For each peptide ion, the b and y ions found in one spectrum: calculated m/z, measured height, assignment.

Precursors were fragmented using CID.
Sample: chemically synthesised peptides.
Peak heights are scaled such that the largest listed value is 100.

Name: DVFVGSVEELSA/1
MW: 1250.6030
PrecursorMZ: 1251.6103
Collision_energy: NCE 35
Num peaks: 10
518.26 1 b5
605.29 1 b6
704.36 6 b7
791.38 4 y8
833.40 7 b8
890.45 3 y9
962.45 25 b9
1037.52 6 y10
1075.53 100 b10
1162.56 84 b11

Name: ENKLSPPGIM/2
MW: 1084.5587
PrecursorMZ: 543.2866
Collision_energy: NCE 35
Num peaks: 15
372.19 1 b3
383.71 2 b7^2
412.22 3 b8^2
417.22 3 y4
468.76 12 b9^2
478.77 2 y9^2
485.27 5 b4
514.27 100 y5
572.30 27 b5
601.30 7 y6
669.36 2 b6
714.39 3 y7
823.43 1 b8
842.48 2 y8
936.51 5 b9

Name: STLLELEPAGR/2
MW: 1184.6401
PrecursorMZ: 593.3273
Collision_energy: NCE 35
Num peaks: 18
232.14 2 y2
302.17 10 b3
303.18 2 y3
400.23 100 y4
415.26 16 b4
442.75 2 y8^2
499.29 18 y9^2
529.27 57 y5
544.30 26 b5
642.36 49 y6
657.38 30 b6
771.40 51 y7
786.42 52 b7
883.48 1 b8
884.48 20 y8
954.51 2 b9
997.57 3 y9
1011.54 2 b10

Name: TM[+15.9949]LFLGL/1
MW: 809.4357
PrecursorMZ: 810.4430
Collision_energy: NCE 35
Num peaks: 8
249.09 3 b2
302.21 2 y3
362.17 18 b3
449.28 5 y4
509.24 42 b4
562.36 19 y5
622.33 100 b5
679.35 36 b6

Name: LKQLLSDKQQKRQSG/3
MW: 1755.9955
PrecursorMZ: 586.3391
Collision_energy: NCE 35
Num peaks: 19
242.19 6 b2
352.20 1 y6^2
370.24 5 b3
416.23 2 y7^2
447.23 2 y4
480.27 24 y8^2
483.33 2 b4
527.82 2 b9^2
537.79 5 y9^2
575.33 4 y5
596.41 2 b5
637.84 17 y11^2
694.39 37 y12^2
703.38 2 y6
733.94 1 b12^2
758.42 100 y13^2
798.47 5 b7
831.44 1 y7
959.54 2 y8

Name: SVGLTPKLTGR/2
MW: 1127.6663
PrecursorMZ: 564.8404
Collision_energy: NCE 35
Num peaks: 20
187.11 5 b2
232.14 1 y2
244.13 13 b3
287.69 2 y5^2
333.19 5 y3
336.21 10 y6^2
357.21 4 b4
386.74 14 y7^2
443.28 3 y8^2
446.27 9 y4
458.26 8 b5
471.79 80 y9^2
521.32 7 y10^2
574.37 4 y5
671.42 100 y6
772.47 46 y7
796.49 2 b8
885.55 3 y8
942.57 24 y9
954.56 1 b10

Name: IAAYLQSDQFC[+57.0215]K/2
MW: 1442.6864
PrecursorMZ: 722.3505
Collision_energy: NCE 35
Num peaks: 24
256.17 10 b3
307.14 14 y2
392.67 3 y6^2
419.23 36 b4
454.21 26 y3
513.24 8 y8^2
532.31 24 b5
582.27 16 y4
594.77 12 y9^2
630.29 40 y10^2
660.37 29 b6
665.81 6 y11^2
697.30 28 y5
747.40 5 b7
784.33 94 y6
862.43 12 b8
912.39 100 y7
990.49 19 b9
1025.47 70 y8
1137.56 15 b10
1188.54 28 y9
1259.57 21 y10
1297.59 19 b11
1330.61 3 y11

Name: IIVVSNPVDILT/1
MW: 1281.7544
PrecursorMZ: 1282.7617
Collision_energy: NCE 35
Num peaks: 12
425.31 3 b4
626.39 8 b6
657.38 13 y6
723.44 1 b7
771.42 4 y7
822.51 4 b8
858.46 2 y8
937.54 33 b9
957.53 3 y9
1050.62 100 b10
1056.59 4 y10
1163.70 95 b11

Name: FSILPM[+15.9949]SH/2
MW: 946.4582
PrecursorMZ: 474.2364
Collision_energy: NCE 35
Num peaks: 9
156.08 61 y1
235.11 9 b2
348.19 9 b3
400.70 4 y7^2
461.28 17 b4
487.20 39 y4
600.28 17 y5
713.37 13 y6
792.40 100 b7

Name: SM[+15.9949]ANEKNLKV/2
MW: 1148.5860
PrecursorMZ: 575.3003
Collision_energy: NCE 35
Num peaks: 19
235.07 21 b2
246.18 19 y2
306.11 6 b3
339.15 2 b6^2
359.27 6 y3
420.15 4 b4
422.75 2 y7^2
458.27 10 y8^2
473.31 17 y4
516.76 42 b9^2
531.78 12 y9^2
549.20 38 b5
601.40 23 y5
677.29 6 b6
730.45 8 y6
791.34 17 b7
844.49 8 y7
904.42 100 b8
915.53 27 y8